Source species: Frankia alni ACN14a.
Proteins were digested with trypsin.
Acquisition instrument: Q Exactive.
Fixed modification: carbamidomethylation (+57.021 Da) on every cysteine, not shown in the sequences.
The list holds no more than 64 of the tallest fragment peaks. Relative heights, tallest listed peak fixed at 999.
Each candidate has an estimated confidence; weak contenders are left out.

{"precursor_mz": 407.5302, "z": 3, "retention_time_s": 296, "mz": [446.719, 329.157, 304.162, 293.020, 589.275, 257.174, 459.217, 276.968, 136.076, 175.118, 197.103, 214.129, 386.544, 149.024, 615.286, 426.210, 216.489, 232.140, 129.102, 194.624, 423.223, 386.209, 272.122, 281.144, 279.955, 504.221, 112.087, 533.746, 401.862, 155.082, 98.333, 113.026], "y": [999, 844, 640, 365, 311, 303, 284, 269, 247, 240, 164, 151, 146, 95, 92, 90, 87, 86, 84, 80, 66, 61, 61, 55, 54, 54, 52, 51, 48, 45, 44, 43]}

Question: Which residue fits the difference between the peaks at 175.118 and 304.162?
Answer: Gap: 129.044 | Match: glutamate (E) | Residue mass: 129.043

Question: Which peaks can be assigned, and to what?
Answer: immonium R-NH3 (112.087) | immonium Y (136.076) | y1 (175.118) | b2-NH3 (197.103) | b2 (214.129) | y2 (304.162) | b3 (329.157) | precursor-NH3^3 (401.862) | b4 (426.210) | y7^2 (446.719) | b8^2 (459.217) | y8^2 (504.221) | b5 (589.275) | y5-NH3 (615.286)

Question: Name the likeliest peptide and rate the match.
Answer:
#1 GRDPYGRDER (99%)

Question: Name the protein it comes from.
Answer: FHA domain-containing protein (FRAAL6520, Q0RBP1), residues 140 to 149.

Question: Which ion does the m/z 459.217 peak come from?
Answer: m/z 459.217 is labelled b8^2, which refers to the first 8 residues (GRDPYGRD), charge 2+.

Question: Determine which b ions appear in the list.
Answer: b2, b3, b4, b5 and b8.

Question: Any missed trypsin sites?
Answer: Cleavage did not occur after R2 and R7; the total is 2.